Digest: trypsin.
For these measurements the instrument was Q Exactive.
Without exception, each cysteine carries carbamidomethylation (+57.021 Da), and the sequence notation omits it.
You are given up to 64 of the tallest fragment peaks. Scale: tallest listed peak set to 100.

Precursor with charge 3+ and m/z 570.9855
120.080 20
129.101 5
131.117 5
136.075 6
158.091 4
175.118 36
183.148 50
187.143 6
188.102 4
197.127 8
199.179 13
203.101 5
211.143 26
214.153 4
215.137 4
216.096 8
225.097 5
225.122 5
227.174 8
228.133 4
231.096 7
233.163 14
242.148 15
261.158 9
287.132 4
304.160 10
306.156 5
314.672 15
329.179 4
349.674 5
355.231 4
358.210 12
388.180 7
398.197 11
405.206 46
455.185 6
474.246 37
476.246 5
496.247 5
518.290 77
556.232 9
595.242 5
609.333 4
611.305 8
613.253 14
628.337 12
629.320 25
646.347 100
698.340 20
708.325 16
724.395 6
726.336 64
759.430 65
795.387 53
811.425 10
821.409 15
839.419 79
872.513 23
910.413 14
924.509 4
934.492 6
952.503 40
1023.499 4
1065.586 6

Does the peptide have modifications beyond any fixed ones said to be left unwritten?
No, there is none to report.

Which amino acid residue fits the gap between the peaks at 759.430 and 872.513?
The peaks are 113.083 apart, matching leucine or isoleucine (L/I) with residue mass 113.084.

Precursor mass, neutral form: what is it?
By the relation M = (m/z − 1.00728) × 3, M is 1709.935 Da.

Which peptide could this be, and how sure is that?
- TESHTGLILLQITER 0.99

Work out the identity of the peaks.
ion	m/z
y_1	175.118
y_2	304.160
y_3	405.206
y_4	518.290
y_5	646.347
y_6	759.430
y_7	872.513
b_2	231.096
b_4	455.185
b_5	556.232
b_6	613.253
b_7	726.336
b_8	839.419
b_9	952.503
b_10	1065.586
y_1-NH3	158.091
y_2-NH3	287.132
y_3-NH3	388.180
y_5-H2O	628.337
y_5-NH3	629.320
y_5-H2O²⁺	314.672
b_6-H2O	595.242
b_7-H2O	708.325
b_8-H2O	821.409
b_9-H2O	934.492
a_2	203.101
a_7	698.340
a_8	811.425
a_9	924.509
internal IT-CO	187.143
internal IT-H2O	197.127
internal LI-CO	199.179
internal LQ-CO	214.153
internal IT	215.137
internal SH	225.097
internal LI	227.174
internal LQ	242.148
internal LLQ	355.231

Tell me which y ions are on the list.
y1, y2, y3, y4, y5, y6 and y7.

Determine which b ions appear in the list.
b2, b4, b5, b6, b7, b8, b9 and b10.

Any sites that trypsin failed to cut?
The peptide contains none.

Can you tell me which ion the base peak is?
m/z 646.347 represents y_5, namely the last 5 residues (QITER), charge 1+.